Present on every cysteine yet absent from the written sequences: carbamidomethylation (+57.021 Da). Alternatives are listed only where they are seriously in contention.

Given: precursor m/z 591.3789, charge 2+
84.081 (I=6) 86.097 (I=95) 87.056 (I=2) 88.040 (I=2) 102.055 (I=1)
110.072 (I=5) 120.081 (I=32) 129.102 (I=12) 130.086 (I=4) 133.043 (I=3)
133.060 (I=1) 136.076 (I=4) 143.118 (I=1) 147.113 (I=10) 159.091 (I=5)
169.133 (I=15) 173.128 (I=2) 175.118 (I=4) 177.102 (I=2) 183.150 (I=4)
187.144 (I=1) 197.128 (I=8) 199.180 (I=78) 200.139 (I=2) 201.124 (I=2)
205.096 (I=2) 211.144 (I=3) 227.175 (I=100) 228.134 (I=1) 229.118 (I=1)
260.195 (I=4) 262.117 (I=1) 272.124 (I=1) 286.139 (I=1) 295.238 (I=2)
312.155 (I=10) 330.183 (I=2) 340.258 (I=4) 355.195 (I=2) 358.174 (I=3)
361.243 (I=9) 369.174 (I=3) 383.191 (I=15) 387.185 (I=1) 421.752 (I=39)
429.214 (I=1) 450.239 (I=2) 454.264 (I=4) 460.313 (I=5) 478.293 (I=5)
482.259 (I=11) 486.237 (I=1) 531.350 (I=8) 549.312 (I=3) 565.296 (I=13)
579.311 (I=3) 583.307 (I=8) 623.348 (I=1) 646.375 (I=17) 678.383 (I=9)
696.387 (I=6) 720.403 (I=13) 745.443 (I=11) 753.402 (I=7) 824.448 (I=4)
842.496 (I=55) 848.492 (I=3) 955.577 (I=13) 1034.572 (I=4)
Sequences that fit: {"ILLPVDAVTIK": 0.99}
Calculated monoisotopic mass: 1180.7431 Da; Share of listed intensity explained: 78%; Neutral mass: 1180.743 Da; Residues the ladder does not order: none
What each peak is: {"147.113": "y1", "260.195": "y2", "361.243": "y3", "460.313": "y4", "531.350": "y5", "646.375": "y6", "745.443": "y7", "842.496": "y8", "421.752": "y8²⁺", "955.577": "y9", "478.293": "y9²⁺", "227.175": "b2", "340.258": "b3", "129.102": "y1-H2O", "130.086": "y1-NH3", "199.180": "a2", "169.133": "internal PV-CO", "173.128": "internal VT-CO", "183.150": "internal LP-CO", "197.128": "internal PV", "201.124": "internal VT", "211.144": "internal LP", "286.139": "internal VDA", "312.155": "internal PVD", "383.191": "internal PVDA", "387.185": "internal DAVT", "482.259": "internal PVDAV", "583.307": "internal PVDAVT", "84.081": "Imm-K-NH3", "86.097": "Imm-L/I", "88.040": "Imm-D"}

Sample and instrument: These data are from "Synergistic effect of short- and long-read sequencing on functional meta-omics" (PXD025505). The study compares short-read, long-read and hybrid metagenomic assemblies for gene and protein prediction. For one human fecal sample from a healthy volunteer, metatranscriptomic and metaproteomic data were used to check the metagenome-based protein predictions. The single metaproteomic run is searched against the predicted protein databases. The sample: organism: human gut metagenome; material: feces; clinical group: healthy; extract: protein fraction from sequential DNA/RNA/protein extraction, in-gel tryptic digest. The protease used was trypsin. The spectra were recorded on Q Exactive HF.